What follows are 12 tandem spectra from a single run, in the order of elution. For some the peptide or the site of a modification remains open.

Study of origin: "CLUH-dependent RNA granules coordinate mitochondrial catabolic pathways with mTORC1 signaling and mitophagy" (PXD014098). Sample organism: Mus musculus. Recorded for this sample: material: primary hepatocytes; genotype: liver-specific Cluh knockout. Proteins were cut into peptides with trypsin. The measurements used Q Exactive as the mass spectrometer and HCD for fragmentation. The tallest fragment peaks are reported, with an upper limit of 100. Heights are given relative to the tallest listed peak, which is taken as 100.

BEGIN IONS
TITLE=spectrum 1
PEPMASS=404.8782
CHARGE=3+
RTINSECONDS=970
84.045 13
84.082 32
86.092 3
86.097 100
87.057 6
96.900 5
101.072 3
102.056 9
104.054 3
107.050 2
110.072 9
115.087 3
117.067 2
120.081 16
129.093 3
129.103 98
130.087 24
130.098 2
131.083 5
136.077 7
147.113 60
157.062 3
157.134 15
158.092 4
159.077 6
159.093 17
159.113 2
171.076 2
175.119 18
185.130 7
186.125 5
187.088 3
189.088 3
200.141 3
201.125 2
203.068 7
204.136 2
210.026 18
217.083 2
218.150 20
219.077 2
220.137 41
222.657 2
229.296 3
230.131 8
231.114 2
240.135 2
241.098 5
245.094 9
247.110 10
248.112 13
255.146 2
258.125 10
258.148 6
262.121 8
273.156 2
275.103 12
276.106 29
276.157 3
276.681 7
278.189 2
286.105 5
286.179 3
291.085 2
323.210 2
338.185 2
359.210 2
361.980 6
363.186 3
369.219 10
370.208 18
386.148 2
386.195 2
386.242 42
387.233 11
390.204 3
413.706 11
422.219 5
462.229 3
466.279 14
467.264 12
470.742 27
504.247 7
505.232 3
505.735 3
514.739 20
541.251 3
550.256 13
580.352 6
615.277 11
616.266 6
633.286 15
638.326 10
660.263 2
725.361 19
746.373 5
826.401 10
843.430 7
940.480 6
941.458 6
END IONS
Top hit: SGKPPLQ(+0.98)NNEK
Match probability: 0.60
Could also be: SGKPPLQN(+0.98)NEK (0.30)
Same sequence; the site is what is uncertain.
Protein match: ATP-binding cassette sub-family D member 3 (Abcd3, P55096); Measured neutral mass: 1211.613 Da
Annotated peaks under the best match: immonium E-H2O = 84.045, immonium K-NH3 = 84.082, immonium L/I = 86.097, immonium N = 87.057, immonium E = 102.056, a2 = 117.067, y1-H2O = 129.103, y1-NH3 = 130.087, y1 = 147.113, y3-NH3 2+ = 187.088, b3-H2O = 255.146, y2-H2O = 258.148, b3 = 273.156, y2 = 276.157, int(KPP) = 323.210, b4 = 370.208, y3 = 390.204, y7-NH3 2+ = 413.706, y7 2+ = 422.219, y8-NH3 2+ = 462.229, b5 = 467.264, y8 2+ = 470.742, y4 = 504.247, b6 = 580.352, y5-H2O = 615.277, y5-NH3 = 616.266, y5 = 633.286, y6 = 746.373, y7-NH3 = 826.401, y7 = 843.430, y8 = 940.480

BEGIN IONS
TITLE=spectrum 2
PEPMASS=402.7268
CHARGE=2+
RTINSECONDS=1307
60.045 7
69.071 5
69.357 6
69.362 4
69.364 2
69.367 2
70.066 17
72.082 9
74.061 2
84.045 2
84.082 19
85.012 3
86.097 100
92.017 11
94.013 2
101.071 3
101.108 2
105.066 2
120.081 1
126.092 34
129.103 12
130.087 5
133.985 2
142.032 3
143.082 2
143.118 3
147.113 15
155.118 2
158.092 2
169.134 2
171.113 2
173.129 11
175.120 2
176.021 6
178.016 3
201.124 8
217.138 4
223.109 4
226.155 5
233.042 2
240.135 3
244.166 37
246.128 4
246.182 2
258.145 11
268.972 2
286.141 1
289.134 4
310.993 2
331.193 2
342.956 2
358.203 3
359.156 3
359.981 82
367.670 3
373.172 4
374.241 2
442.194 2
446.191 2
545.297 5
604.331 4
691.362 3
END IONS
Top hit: ISTQ(+0.98)QVK
Match probability: 0.65
Could also be: nothing close
Measured neutral mass: 803.439 Da
Annotated peaks: immonium S = 60.045, immonium V = 72.082, immonium T = 74.061, immonium Q-NH3 = 84.045, immonium K-NH3 = 84.082, immonium L/I = 86.097, immonium Q = 101.071, immonium K = 101.108, y1-H2O = 129.103, y1-NH3 = 130.087, y1 = 147.113, a2 = 173.129, b2 = 201.124, y2 = 246.182, int(TQ(+0.98)Q) = 359.156, y3 = 374.241, int(STQ(+0.98)Q) = 446.191, y5 = 604.331, y6 = 691.362

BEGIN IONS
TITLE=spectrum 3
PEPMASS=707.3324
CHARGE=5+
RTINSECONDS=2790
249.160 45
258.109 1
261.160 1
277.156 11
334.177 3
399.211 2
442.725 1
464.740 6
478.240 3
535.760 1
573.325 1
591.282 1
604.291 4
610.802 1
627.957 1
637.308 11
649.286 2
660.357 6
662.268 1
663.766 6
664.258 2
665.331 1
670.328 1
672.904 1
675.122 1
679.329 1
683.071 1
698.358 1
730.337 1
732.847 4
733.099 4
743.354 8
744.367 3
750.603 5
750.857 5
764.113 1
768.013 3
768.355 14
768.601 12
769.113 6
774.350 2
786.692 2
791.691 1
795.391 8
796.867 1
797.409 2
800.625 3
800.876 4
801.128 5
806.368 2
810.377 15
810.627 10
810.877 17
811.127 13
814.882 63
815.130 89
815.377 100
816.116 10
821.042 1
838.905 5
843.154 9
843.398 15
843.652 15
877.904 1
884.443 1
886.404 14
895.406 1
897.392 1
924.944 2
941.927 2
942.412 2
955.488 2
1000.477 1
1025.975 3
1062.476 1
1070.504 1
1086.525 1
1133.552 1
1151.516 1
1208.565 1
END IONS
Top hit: YLGEAAAQGRGTPHSHQPQHSDHDASHSGMLPR
Match probability: 0.90
Could also be: nothing close
Protein match: Glutaminase liver isoform, mitochondrial (Gls2, Q571F8); Measured neutral mass: 3531.626 Da
Annotated peaks: a2 = 249.160, b2 = 277.156, b3 = 334.177, y7 2+ = 399.211, y8 2+ = 442.725, y9 2+ = 478.240, y10 2+ = 535.760, y5 = 573.325, y11 2+ = 604.291, y6 = 660.357, y21 3+ = 786.692, y7 = 797.409, b9-H2O = 843.398, y8 = 884.443, y16 2+ = 886.404, y17-NH3 2+ = 941.927, y9 = 955.488, y28 3+ = 1000.477, y19 2+ = 1062.476, y10 = 1070.504

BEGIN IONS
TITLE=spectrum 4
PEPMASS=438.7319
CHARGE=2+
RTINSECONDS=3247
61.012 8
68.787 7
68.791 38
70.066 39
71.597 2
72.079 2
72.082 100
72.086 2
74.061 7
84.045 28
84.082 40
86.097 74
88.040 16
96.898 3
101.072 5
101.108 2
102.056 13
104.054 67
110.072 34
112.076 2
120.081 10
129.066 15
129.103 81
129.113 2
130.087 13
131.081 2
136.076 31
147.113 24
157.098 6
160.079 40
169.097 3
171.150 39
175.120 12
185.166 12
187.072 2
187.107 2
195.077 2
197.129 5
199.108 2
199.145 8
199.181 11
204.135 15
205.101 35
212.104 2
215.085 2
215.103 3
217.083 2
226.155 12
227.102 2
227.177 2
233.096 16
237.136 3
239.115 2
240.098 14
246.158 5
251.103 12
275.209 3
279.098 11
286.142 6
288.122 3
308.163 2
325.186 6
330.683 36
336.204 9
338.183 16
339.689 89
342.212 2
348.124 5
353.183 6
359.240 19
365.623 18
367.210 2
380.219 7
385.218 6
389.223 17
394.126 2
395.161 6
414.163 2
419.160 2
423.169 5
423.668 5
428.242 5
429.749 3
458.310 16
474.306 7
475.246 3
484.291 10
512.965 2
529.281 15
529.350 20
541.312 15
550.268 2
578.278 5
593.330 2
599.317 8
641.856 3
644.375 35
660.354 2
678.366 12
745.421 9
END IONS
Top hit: MTDAVLAR
Match probability: 0.90
Could also be: nothing close
Protein match: Ornithine transcarbamylase, mitochondrial (Otc, P11725); Measured neutral mass: 875.449 Da
Annotated peaks: immonium V = 72.082, immonium T = 74.061, immonium L/I = 86.097, immonium D = 88.040, immonium M = 104.054, immonium R = 129.113, y1 = 175.120, a2 = 205.101, b2-H2O = 215.085, b2 = 233.096, y2 = 246.158, int(DAV) = 286.142, int(TDA) = 288.122, y3-NH3 = 342.212, b3 = 348.124, y3 = 359.240, b4 = 419.160, y4 = 458.310, y5 = 529.350, y6 = 644.375, y7 = 745.421

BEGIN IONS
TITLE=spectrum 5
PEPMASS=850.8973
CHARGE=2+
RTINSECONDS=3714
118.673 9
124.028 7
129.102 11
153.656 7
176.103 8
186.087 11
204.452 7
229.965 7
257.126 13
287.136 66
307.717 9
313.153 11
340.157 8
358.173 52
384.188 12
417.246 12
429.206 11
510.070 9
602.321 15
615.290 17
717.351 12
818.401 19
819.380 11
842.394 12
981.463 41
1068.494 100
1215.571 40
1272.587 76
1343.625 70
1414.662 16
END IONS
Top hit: TGQAAGFSYTDANK(+27.99)NK
Match probability: 0.85
Could also be: nothing close
Protein match: Cytochrome c, somatic (Cycs, P62897); Measured neutral mass: 1699.780 Da
Annotated peaks: y1-H2O = 129.102, int(GQ) = 186.087, int(GQA) = 257.126, b3 = 287.136, b4 = 358.173, y3 = 417.246, b5 = 429.206, y5 = 602.321, b7-H2O = 615.290, y6 = 717.351, y7 = 818.401, y8 = 981.463, y9 = 1068.494, y10 = 1215.571, y11 = 1272.587, y12 = 1343.625, y13 = 1414.662

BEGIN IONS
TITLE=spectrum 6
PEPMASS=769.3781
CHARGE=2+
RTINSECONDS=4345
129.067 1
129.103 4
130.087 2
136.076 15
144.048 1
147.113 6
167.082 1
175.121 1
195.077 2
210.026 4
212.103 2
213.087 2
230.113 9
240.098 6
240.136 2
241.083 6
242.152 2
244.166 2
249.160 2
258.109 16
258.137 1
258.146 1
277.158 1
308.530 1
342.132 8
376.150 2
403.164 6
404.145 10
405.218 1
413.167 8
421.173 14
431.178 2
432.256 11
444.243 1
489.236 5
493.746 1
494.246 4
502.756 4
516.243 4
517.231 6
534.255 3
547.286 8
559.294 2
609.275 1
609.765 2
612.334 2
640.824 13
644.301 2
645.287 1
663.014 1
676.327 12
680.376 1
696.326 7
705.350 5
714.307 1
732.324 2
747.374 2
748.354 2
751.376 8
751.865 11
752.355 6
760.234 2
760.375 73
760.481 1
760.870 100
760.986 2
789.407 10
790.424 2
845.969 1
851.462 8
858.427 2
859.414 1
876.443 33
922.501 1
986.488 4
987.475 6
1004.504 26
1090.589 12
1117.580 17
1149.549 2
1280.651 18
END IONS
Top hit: QQ(+0.98)YLQSIEDREK
Match probability: 0.99
Could also be: nothing close
Protein match: Succinate dehydrogenase [ubiquinone] iron-sulfur subunit, mitochondrial (Sdhb, Q9CQA3); Measured neutral mass: 1536.742 Da
Annotated peaks: y1-H2O = 129.103, y1-NH3 = 130.087, immonium Y = 136.076, y1 = 147.113, a2 = 230.113, b2-H2O = 240.098, b2-NH3 = 241.083, int(LQ) = 242.152, b2 = 258.109, y2-H2O = 258.146, b3-H2O = 403.164, b3-NH3 = 404.145, b3 = 421.173, y3 = 432.256, y8-H2O 2+ = 493.746, y8-NH3 2+ = 494.246, y8 2+ = 502.756, b4-H2O = 516.243, b4-NH3 = 517.231, b4 = 534.255, y4 = 547.286, y9 2+ = 559.294, y10 2+ = 640.824, b5-H2O = 644.301, b5-NH3 = 645.287, y5 = 676.327, b11 2+ = 696.326, y11 2+ = 705.350, b6-NH3 = 732.324, precursor-H2O 2+ = 760.375, precursor-NH3 2+ = 760.870, y6 = 789.407, y7-H2O = 858.427, y7-NH3 = 859.414, y7 = 876.443, y8-H2O = 986.488, y8-NH3 = 987.475, y8 = 1004.504, y9 = 1117.580, y10 = 1280.651

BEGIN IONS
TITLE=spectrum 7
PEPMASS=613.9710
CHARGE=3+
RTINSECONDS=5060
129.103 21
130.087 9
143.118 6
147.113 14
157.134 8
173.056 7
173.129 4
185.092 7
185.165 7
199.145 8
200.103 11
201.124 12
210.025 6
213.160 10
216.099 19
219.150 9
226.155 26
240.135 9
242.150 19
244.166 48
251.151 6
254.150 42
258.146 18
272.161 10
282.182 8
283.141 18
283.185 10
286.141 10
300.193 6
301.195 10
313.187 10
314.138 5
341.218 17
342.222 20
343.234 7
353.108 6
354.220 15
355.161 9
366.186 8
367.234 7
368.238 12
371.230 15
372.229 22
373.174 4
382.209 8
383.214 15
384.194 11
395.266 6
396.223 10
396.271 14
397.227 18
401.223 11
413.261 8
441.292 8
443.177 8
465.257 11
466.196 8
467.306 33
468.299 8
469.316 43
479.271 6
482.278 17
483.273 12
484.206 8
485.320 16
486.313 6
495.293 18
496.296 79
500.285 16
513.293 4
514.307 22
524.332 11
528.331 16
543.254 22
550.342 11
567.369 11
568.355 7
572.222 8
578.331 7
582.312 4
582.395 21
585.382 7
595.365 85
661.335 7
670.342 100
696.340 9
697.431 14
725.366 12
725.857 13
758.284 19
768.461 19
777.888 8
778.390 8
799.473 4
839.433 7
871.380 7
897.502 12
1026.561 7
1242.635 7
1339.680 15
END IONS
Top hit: N(+0.98)GLSQPSEEEADIPKPK
Match probability: 0.95
Could also be: nothing close
Protein match: Nucleolar RNA helicase 2 (Ddx21, Q9JIK5); Measured neutral mass: 1838.891 Da
Annotated peaks: y1-H2O = 129.103, y1-NH3 = 130.087, y1 = 147.113, b2 = 173.056, y2-H2O = 226.155, y2 = 244.166, a3 = 258.146, y5-NH3 2+ = 283.185, b3 = 286.141, int(PSE) = 314.138, b4-H2O = 355.161, b4 = 373.174, int(PSEE) = 443.177, y4 = 469.316, b5-NH3 = 484.206, int(PSEEE) = 572.222, y5 = 582.395, y12-H2O 2+ = 661.335, y12 2+ = 670.342, y6 = 697.431, y13-H2O 2+ = 725.366, y13-NH3 2+ = 725.857, y7 = 768.461, y14 2+ = 777.888, y14 2+ isotope = 778.390, y8 = 897.502, y9 = 1026.561, y11 = 1242.635, y12 = 1339.680

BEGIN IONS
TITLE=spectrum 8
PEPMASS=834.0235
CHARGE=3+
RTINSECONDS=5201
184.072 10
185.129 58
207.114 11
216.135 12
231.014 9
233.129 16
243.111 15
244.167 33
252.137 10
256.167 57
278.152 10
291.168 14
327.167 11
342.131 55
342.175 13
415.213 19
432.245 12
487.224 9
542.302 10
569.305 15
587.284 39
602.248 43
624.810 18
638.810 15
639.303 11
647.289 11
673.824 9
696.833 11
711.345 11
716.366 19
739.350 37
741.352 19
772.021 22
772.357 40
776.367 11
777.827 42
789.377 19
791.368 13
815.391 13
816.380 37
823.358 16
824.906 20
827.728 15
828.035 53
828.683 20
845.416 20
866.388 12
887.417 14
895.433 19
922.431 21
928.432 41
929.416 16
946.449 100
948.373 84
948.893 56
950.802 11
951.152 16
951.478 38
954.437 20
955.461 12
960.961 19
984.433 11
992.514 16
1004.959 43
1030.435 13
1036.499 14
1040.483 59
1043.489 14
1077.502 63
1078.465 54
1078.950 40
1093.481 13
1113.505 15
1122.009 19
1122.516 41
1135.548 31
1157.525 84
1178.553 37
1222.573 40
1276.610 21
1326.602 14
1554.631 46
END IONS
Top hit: ESKPYPEDP(+15.99)SC(+57.02)TM(+15.99)TEFHSTPK
Match probability: 0.30
Could also be: nothing close
Measured neutral mass: 2499.049 Da
Annotated peaks: y2 = 244.167, b3-H2O = 327.167, int(PED) = 342.131, y4-NH3 = 415.213, y4 = 432.245, y5 = 569.305, b5-H2O = 587.284, int(PYPED) = 602.248, y6 = 716.366, y13 2+ = 777.827, precursor-H2O 3+ = 828.035, y7 = 845.416, y8 = 946.449, y18 2+ = 1078.465, y9 = 1093.481, b13 = 1554.631

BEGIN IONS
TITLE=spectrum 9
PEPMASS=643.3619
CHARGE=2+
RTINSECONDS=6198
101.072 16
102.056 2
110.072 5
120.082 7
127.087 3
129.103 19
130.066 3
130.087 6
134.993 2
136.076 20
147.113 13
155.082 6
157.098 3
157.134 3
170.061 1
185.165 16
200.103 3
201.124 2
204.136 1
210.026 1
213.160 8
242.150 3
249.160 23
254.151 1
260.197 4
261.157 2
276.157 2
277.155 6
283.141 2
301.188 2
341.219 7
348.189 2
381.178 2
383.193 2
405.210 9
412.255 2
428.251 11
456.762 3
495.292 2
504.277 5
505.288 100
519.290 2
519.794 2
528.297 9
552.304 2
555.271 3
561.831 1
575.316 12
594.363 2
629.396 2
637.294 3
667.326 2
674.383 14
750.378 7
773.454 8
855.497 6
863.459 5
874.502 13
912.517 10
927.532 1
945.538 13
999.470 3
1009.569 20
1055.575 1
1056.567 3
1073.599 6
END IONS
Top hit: YLPGPQ(+0.98)QQIIK
Match probability: 0.80
Could also be: YLPGPQQQ(+0.98)IIK (0.10); YLPGPQQ(+0.98)QIIK (0.10)
Same sequence; the site is what is uncertain.
Measured neutral mass: 1284.709 Da
Annotated peaks under the best match: immonium Q = 101.072, int(PG-CO) = 127.087, y1-H2O = 129.103, y1-NH3 = 130.087, immonium Y = 136.076, y1 = 147.113, int(PG) = 155.082, int(QI) = 242.150, a2 = 249.160, y2 = 260.197, b2 = 277.155, int(PGPQ(+0.98)) = 381.178, y7 2+ = 428.251, y8 2+ = 456.762, y9 2+ = 505.288, y10 2+ = 561.831, y5 = 629.396, int(PGPQ(+0.98)QQ) = 637.294, y7 = 855.497, y8 = 912.517, y9 = 1009.569

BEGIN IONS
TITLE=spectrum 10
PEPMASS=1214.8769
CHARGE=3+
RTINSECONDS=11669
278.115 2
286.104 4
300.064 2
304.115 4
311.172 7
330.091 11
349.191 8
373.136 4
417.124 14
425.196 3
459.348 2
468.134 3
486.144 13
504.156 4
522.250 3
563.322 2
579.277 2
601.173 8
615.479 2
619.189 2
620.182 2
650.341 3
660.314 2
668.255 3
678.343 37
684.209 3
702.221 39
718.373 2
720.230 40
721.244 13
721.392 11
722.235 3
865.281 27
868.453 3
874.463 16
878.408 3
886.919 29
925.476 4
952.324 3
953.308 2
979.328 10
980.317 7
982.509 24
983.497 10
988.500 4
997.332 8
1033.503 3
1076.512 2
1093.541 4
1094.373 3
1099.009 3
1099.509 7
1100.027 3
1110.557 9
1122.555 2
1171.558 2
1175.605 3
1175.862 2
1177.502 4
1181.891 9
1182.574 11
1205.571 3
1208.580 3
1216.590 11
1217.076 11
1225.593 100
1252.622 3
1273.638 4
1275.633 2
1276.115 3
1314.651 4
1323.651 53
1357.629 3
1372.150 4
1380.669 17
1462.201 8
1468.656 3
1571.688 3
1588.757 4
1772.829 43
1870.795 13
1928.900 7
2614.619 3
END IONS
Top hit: C(+39.99)WSSDTYNPVPGVMHGVPSSNNYQGGFGTTLMAK
Match probability: 0.75
Could also be: nothing close
Measured neutral mass: 3641.609 Da
Annotated peaks: int(YN) = 278.115, int(SDT-H2O) = 286.104, int(SDT) = 304.115, int(NPV) = 311.172, b2 = 330.091, y3 = 349.191, b3 = 417.124, int(GVMH) = 425.196, b4-H2O = 486.144, b4 = 504.156, int(PGVMH) = 522.250, y5 = 563.322, b5-H2O = 601.173, b5 = 619.189, b6-H2O = 702.221, b6 = 720.230, y7 = 721.392, b7-H2O = 865.281, y8 = 868.453, y17-NH3 2+ = 878.408, y17 2+ = 886.919, y9 = 925.476, b8-H2O = 979.328, b8-NH3 = 980.317, y10 = 982.509, b8 = 997.332, y20 2+ = 1033.503, y11-NH3 = 1093.541, b9 = 1094.373, y21 2+ = 1099.009, y21 2+ isotope = 1099.509, y11 = 1110.557, y24-H2O 2+ = 1216.590, y24-NH3 2+ = 1217.076, y24 2+ = 1225.593, y12 = 1273.638, y26-H2O 2+ = 1314.651, y26 2+ = 1323.651, y27-NH3 2+ = 1372.150, y27 2+ = 1380.669, y28 2+ = 1462.201, y15-NH3 = 1571.688, y15 = 1588.757, y17 = 1772.829, b17 = 1870.795, y19 = 1928.900

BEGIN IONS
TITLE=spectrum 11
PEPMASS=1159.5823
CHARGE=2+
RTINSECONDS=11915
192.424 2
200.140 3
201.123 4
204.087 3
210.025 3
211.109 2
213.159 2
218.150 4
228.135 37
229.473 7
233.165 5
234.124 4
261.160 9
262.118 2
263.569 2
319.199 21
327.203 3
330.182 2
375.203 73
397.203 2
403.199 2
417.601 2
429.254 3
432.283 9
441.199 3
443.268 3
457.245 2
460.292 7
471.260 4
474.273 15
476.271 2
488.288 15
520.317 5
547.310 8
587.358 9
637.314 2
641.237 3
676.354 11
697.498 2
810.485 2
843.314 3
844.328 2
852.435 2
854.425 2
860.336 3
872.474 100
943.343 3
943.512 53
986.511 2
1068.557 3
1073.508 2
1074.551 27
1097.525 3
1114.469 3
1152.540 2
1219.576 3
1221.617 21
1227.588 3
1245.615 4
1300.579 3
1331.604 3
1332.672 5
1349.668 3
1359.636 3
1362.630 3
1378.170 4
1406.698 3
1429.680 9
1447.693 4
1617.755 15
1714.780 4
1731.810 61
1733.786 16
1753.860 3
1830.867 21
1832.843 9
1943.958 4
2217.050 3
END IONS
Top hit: INFLVNN(-17.03)GGGQFMAPVEDITAK
Match probability: 0.65
Could also be: INFLVN(-17.03)NGGGQFMAPVEDITAK (0.05)
Same sequence; the site is what is uncertain.
Measured neutral mass: 2317.150 Da
Annotated peaks under the best match: a2 = 200.140, y2-NH3 = 201.123, b2-NH3 = 211.109, int(LV) = 213.159, y2 = 218.150, b2 = 228.135, int(FL-CO) = 233.165, int(NF-CO) = 234.124, int(FL) = 261.160, int(NF) = 262.118, y3 = 319.199, int(LVN) = 327.203, b3 = 375.203, y4 = 432.283, int(PVED) = 441.199, a4 = 460.292, b4-NH3 = 471.260, int(NFLV) = 474.273, b4 = 488.288, y5 = 547.310, b5 = 587.358, y6 = 676.354, y8 = 872.474, y9 = 943.512, y10 = 1074.551, y11 = 1221.617, b12-NH3 = 1227.588, y12 = 1349.668, y13 = 1406.698, y16 = 1617.755, y17-NH3 = 1714.780, y17 = 1731.810, y18 = 1830.867, y19 = 1943.958

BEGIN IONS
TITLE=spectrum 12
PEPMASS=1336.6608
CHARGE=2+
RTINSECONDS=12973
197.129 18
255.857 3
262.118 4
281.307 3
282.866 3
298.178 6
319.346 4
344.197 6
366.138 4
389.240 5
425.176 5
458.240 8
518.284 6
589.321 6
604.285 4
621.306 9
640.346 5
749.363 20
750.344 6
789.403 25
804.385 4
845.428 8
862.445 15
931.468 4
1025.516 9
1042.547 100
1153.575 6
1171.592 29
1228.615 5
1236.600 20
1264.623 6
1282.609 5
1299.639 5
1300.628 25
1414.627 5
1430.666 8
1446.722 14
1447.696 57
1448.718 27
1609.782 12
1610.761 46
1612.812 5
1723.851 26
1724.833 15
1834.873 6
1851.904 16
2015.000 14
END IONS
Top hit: SIPVFNYQLYFQ(+0.98)EPGVAEAELEK
Match probability: 0.98
Could also be: nothing close
Protein match: Bifunctional epoxide hydrolase 2 (Ephx2, P34914); Measured neutral mass: 2671.307 Da
Annotated peaks: int(PV) = 197.129, int(FN) = 262.118, b3 = 298.178, int(PVF) = 344.197, y3 = 389.240, int(PVFN) = 458.240, y4 = 518.284, y5 = 589.321, int(PVFNY) = 621.306, b6-H2O = 640.346, int(PVFNYQ) = 749.363, y7 = 789.403, b7-NH3 = 804.385, b8-H2O = 931.468, y10-NH3 = 1025.516, y10 = 1042.547, y11-H2O = 1153.575, y11 = 1171.592, y21 2+ = 1236.600, y12-H2O = 1282.609, y12 = 1300.628, y13-NH3 = 1430.666, y13 = 1447.696, y14 = 1610.761, y15 = 1723.851, y16-NH3 = 1834.873, y16 = 1851.904